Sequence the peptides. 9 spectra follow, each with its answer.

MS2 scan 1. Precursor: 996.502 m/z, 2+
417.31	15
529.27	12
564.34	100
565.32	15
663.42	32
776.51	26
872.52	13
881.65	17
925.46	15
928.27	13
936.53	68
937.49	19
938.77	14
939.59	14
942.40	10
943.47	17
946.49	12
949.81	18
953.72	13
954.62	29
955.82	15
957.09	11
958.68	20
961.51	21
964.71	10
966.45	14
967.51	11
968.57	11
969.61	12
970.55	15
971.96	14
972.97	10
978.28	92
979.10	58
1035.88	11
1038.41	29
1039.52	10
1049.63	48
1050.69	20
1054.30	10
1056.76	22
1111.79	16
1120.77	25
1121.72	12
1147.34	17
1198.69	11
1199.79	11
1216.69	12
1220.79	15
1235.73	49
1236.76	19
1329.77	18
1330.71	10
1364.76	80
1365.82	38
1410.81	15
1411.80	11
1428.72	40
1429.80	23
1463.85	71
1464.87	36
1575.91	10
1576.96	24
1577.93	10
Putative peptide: TEGQIVEDALC(cam)LVFLER, confident, 99%
Protein match: Uncharacterized protein (CHLRE_07g345500v5, A0A2K3DKY9) | Measured neutral mass: 1990.989 Da
Fragment matches: 417.31 (y3), 564.34 (y4), 663.42 (y5), 776.51 (y6), 936.53 (y7), 1049.63 (y8), 1120.77 (y9), 1235.73 (y10), 1364.76 (y11), 1463.85 (y12), 1576.96 (y13), 881.65 (y15(2+)), 529.27 (b5), 872.52 (b8), 943.47 (b9), 1216.69 (b11), 1329.77 (b12), 1428.72 (b13), 1575.91 (b14), 925.46 (b9-H2O), 1198.69 (b11-H2O), 1410.81 (b13-H2O), 565.32 (y4 iso1), 937.49 (y7 iso1), 1050.69 (y8 iso1), 1121.72 (y9 iso1), 1236.76 (y10 iso1), 1330.71 (b12 iso1), 1365.82 (y11 iso1), 1411.80 (b13-H2O iso1), 1429.80 (b13 iso1), 1464.87 (y12 iso1), 1577.93 (y13 iso1)

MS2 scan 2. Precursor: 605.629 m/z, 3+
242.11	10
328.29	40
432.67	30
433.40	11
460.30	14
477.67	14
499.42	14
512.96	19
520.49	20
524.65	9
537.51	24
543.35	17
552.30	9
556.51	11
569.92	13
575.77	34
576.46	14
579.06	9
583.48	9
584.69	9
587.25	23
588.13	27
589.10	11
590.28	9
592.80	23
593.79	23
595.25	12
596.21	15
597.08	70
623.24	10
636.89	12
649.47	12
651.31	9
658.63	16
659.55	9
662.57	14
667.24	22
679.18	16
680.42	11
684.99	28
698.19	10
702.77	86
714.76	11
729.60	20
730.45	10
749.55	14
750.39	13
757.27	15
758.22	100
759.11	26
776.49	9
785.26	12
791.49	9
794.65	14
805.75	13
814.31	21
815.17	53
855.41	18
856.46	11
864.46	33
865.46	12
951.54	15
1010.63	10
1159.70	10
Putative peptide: GKISIYEC(cam)PSMTMLGK, confident, 99%
Protein match: Eukaryotic translation initiation factor 3 subunit B (CHLRE_03g190100v5, A8IRV6) | Measured neutral mass: 1813.865 Da
Fragment matches: 864.46 (y8), 432.67 (y8(2+)), 512.96 (y9(2+)), 815.17 (y14(2+)), 499.42 (b5), 791.49 (b7), 951.54 (b8), 865.46 (y8 iso1)

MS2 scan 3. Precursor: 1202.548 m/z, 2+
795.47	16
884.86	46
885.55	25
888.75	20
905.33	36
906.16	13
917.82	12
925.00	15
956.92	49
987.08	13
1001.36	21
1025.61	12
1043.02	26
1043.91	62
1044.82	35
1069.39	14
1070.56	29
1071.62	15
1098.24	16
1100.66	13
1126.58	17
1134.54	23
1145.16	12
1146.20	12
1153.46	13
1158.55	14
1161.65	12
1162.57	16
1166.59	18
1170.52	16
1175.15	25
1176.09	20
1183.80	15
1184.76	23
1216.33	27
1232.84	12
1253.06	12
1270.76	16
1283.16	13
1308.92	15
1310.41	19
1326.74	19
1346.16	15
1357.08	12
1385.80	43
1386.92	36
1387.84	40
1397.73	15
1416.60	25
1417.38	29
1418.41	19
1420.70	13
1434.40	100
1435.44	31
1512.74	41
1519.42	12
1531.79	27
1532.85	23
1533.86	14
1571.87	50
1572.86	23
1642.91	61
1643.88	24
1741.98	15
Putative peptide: GTSADC(cam)AVAWDTVEELSAAVSHK, probable, 90%
Measured neutral mass: 2403.081 Da
Fragment matches: 1070.56 (y10), 1270.76 (y12), 1385.80 (y13), 1571.87 (y14), 1642.91 (y15), 1741.98 (y16), 987.08 (y18(2+)), 1134.54 (b11), 795.47 (y8-NH3), 1001.36 (b10-H2O), 1071.62 (y10 iso1), 1386.92 (y13 iso1), 1572.86 (y14 iso1), 1643.88 (y15 iso1)

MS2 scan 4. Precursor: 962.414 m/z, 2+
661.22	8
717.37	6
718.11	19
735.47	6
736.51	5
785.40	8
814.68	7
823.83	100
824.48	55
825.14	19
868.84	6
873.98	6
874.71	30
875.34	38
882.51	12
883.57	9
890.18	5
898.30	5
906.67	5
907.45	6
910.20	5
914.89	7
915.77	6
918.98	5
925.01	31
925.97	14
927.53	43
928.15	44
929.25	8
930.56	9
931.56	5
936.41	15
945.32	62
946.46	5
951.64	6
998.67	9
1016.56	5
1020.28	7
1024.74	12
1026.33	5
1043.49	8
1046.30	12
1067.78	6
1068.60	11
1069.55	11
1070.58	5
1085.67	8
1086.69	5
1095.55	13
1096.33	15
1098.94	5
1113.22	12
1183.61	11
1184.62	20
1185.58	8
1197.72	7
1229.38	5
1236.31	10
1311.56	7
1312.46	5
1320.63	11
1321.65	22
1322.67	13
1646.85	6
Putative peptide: FMPDIHDWFMENWR, confident, 99%
Measured neutral mass: 1922.813 Da
Fragment matches: 735.47 (y5), 882.51 (y6), 1068.60 (y7), 1183.61 (y8), 823.83 (y12(2+)), 875.34 (b13(2+)), 1320.63 (y9 or b10), 883.57 (y6 iso1)

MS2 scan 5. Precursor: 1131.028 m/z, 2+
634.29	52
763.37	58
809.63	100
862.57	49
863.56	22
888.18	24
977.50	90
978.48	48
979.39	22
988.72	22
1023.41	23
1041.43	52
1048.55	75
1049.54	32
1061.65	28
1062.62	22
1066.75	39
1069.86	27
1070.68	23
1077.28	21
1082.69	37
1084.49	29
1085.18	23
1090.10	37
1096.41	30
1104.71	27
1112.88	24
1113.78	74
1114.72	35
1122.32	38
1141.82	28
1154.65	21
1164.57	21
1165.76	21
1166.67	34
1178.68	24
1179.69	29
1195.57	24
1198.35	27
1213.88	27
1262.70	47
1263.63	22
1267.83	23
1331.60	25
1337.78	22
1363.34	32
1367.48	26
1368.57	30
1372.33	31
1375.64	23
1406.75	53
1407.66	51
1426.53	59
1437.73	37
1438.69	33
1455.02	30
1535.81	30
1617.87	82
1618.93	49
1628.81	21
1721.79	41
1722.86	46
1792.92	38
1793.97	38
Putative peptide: QAAVVAGEEGSTLADVEGGGSGSGR, probable, 90%
Protein match: RAP domain-containing protein (CHLRE_15g639308v5, A0A2K3CWQ4) | Measured neutral mass: 2260.041 Da
Fragment matches: 634.29 (y8), 763.37 (y9), 862.57 (y10), 977.50 (y11), 1048.55 (y12), 1262.70 (y14), 1406.75 (y16), 1535.81 (y17), 1721.79 (y19), 1792.92 (y20), 1331.60 (y15-H2O), 888.18 (y20-H2O(2+)), 1195.57 (b13-H2O), 1122.32 (prec-H2O(2+)), 863.56 (y10 iso1), 978.48 (y11 iso1), 1049.54 (y12 iso1), 1263.63 (y14 iso1), 1407.66 (y16 iso1), 1722.86 (y19 iso1), 1793.97 (y20 iso1)

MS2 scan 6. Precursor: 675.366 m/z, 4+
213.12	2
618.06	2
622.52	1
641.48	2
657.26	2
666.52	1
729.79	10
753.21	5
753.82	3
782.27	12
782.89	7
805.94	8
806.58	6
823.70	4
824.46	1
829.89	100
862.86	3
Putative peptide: LVAASAYTGEIGDGKIFVHPVAEVVR, probable, 90%
Measured neutral mass: 2697.435 Da
Fragment matches: 729.79 (y20(3+)), 753.21 (y21(3+)), 782.27 (y22(3+)), 805.94 (y23(3+)), 829.89 (y24(3+)), 862.86 (y25(3+)), 213.12 (b2), 806.58 (a9)

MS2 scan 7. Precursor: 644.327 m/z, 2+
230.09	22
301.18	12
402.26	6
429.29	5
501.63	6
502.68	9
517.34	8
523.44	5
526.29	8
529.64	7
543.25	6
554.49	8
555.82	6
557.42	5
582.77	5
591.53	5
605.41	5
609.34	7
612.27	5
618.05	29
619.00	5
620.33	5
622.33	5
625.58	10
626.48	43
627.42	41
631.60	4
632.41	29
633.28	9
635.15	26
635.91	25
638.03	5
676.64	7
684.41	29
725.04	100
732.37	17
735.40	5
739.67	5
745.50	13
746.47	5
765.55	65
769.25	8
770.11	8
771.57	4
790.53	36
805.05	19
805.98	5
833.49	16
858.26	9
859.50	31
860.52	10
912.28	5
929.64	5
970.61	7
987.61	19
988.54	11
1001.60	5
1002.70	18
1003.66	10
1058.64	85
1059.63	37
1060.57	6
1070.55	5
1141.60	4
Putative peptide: TQAQNLDDALAK, confident, 99%
Protein match: Prokaryotic-type class I peptide chain release factors domain-containing protein (CHLRE_02g101800v5, A0A2K3E2C1) | Measured neutral mass: 1286.639 Da
Fragment matches: 402.26 (y4), 517.34 (y5), 632.41 (y6), 745.50 (y7), 859.50 (y8), 987.61 (y9), 1058.64 (y10), 230.09 (b2), 301.18 (b3), 429.29 (b4), 543.25 (b5), 771.57 (b7), 1070.55 (b10), 1141.60 (b11), 970.61 (y9-NH3), 526.29 (b5-NH3), 633.28 (y6 iso1), 746.47 (y7 iso1), 860.52 (y8 iso1), 988.54 (y9 iso1), 1059.63 (y10 iso1)

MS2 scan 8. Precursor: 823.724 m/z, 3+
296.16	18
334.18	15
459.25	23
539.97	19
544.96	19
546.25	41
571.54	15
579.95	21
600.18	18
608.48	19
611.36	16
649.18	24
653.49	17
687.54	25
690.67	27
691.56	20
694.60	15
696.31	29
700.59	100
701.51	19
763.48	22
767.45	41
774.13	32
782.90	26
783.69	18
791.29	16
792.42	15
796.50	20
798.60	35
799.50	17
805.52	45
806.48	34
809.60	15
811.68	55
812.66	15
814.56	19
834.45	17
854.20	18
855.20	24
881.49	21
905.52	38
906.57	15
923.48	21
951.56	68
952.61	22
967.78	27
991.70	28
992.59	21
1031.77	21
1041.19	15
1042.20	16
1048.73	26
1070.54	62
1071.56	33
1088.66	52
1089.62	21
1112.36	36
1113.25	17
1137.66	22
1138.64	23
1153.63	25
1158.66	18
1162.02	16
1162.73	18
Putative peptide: HVNQAQNMFPSGPGVAANLQTC(cam)K, confident, 99%
Protein match: Peptidase M11 gametolysin domain-containing protein (CHLRE_17g708450v5, A0A2K3CPF9) | Measured neutral mass: 2468.150 Da
Fragment matches: 649.18 (y5), 763.48 (y6), 834.45 (y7), 905.52 (y8), 1158.66 (y11), 579.95 (y11(2+)), 608.48 (y12(2+)), 700.59 (y14(2+)), 774.13 (y15(2+)), 923.48 (b8), 1070.54 (b9), 782.90 (b15(2+)), 854.20 (b17(2+)), 967.78 (b19(2+)), 1031.77 (b20(2+)), 1162.02 (b22(2+)), 334.18 (b3-NH3), 809.60 (b16-H2O(2+)), 906.57 (y8 iso1), 1071.56 (b9 iso1)

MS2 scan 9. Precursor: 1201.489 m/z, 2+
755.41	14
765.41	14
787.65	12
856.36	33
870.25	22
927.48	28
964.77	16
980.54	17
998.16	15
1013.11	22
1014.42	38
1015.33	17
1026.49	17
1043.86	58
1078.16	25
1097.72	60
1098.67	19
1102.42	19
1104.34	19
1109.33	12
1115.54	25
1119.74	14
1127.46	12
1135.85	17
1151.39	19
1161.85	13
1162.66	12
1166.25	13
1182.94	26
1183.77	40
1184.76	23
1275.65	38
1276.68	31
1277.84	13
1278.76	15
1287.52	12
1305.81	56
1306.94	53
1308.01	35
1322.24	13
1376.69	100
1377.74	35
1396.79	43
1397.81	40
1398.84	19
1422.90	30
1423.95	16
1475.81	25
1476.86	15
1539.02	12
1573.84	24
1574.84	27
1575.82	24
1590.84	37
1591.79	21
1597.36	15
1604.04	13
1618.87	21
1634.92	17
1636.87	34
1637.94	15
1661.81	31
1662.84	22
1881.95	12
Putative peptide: C(cam)SWSGYADVTC(cam)TSATC(cam)SAYVR, confident, 99%
Measured neutral mass: 2400.963 Da
Fragment matches: 755.41 (y6), 856.36 (y7), 1014.42 (y9), 1115.54 (y10), 1275.65 (y11), 1376.69 (y12), 1475.81 (y13), 1590.84 (y14), 1661.81 (y15), 1881.95 (y17), 1078.16 (y19(2+)), 1026.49 (b9), 1127.46 (b10), 1287.52 (b11), 1573.84 (y14-NH3), 927.48 (y8 or b8), 1015.33 (y9 iso1), 1276.68 (y11 iso1), 1377.74 (y12 iso1), 1476.86 (y13 iso1), 1574.84 (y14-NH3 iso1), 1591.79 (y14 iso1), 1662.84 (y15 iso1)

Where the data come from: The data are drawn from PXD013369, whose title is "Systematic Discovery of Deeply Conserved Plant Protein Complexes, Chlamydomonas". Source species: Chlamydomonas reinhardtii. The enzyme used for digestion was trypsin. Fragments were measured at unit resolution, so match them within 0.5 m/z.